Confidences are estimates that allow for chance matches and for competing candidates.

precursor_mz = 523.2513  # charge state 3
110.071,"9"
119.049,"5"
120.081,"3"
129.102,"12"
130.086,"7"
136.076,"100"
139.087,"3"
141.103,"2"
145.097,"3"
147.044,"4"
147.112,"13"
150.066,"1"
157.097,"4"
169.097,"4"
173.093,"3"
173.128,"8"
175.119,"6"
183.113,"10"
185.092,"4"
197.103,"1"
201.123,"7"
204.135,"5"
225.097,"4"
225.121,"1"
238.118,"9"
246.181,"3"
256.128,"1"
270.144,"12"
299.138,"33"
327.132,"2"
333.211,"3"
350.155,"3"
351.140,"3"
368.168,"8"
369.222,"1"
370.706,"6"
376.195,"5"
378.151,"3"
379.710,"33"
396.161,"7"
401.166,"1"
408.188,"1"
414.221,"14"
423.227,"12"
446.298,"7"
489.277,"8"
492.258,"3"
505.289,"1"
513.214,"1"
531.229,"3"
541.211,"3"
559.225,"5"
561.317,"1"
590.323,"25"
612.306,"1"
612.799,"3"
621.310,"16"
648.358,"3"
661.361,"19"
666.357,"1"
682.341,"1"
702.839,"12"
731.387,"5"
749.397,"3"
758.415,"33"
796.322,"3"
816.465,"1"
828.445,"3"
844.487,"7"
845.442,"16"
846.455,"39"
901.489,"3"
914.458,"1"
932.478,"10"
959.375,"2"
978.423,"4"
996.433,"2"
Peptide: YYGNSHPTSDLSVK
Estimated probability: 99%
Molecular formula: C69H102N18O24
Precursor mass error: +0.4 ppm
Intensity explained: 46%
Bonds covered: 11 of 13
From protein: Serine protease K12H4.7 (A0A7M7QNF4)
Position in protein: 120-133
Protein's organism: Nasonia vitripennis
Assigned peaks: 110.071 = immonium H; 129.102 = y1-H2O; 130.086 = y1-NH3; 136.076 = immonium Y; 147.112 = y1; 197.103 = internal SH-CO; 225.097 = internal SH; 246.181 = y2; 299.138 = a2; 327.132 = b2; 333.211 = y3; 396.161 = internal GNSH; 401.166 = b7-H2O^2+; 446.298 = y4; 492.258 = y9^2+; 561.317 = y5; 612.306 = y12-H2O^2+; 612.799 = y12-NH3^2+; 621.310 = y12^2+; 648.358 = y6; 702.839 = y13^2+; 731.387 = y7-H2O; 749.397 = y7; 828.445 = y8-H2O; 846.455 = y8
Likely interfering peptide: LSSPATLNSR (2+, m/z 523.28): 175.119 = y1; 201.123 = b2; 376.195 = y3; 489.277 = y4; 590.323 = y5; 661.361 = y6; 758.415 = y7; 845.442 = y8; 932.478 = y9

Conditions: Sample origin: Nasonia vitripennis. Protease: trypsin. Run on Q Exactive HF.